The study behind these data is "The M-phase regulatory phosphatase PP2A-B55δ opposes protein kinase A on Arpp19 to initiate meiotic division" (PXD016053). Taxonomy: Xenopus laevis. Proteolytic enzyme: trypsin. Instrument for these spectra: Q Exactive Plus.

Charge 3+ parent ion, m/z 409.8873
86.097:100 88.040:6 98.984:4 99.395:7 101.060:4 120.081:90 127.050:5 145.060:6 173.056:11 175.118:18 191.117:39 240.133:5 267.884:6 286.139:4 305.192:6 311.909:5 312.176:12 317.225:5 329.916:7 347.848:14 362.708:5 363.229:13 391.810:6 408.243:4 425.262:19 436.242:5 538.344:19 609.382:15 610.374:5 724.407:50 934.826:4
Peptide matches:
  ERAFQQRHR - good, 90%
Modified residues: none
Precursor mass error: +1.6 ppm
Bond coverage: 4 of 8
From protein: Uncharacterized protein (XELAEV_18042494mg, A0A974C4D1)
Organism: Xenopus laevis
Peaks accounted for: 120.081 is imm. F; 724.407 is y5; 175.118 is y1; 312.176 is y2; 436.242 is y6++; 362.708 is y5++